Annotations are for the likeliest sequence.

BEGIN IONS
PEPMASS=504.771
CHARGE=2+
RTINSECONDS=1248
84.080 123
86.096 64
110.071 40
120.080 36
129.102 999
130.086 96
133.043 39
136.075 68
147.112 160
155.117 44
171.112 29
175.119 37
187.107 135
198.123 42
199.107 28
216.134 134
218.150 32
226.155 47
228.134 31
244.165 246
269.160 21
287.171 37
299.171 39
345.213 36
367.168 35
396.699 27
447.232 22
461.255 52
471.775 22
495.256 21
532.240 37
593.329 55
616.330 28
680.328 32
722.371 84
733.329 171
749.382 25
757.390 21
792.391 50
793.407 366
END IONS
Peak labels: 84.080 imm(K-NH3), 120.080 imm(F), 129.102 y1-H2O, 130.086 y1-NH3, 147.112 y1, 198.123 b2-H2O, 199.107 b2-NH3, 216.134 b2, 226.155 y2-H2O, 244.165 y2, 269.160 b3-H2O, 287.171 b3, 345.213 y3, 461.255 y8++, 593.329 y5, 722.371 y6, 793.407 y7
Match: SKAEFTTPK
Confidence: 99%
Modified residues: none
Formula: C45H73N11O15
Monoisotopic mass: 1007.5288 Da
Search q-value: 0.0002
Order not fixed by the main ion series: F5-T6

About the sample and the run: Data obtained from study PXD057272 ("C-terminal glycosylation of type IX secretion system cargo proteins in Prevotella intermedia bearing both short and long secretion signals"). Material from Prevotella intermedia ATCC 25611 = DSM 20706 was analysed. Sample details: strain: ATCC 25611; medium: brain-heart infusion and tryptic soy broth with hemin, vitamin K and cysteine; time: 24 h growth. Peptides were generated by digestion with trypsin. The spectra were recorded on Orbitrap Fusion Lumos.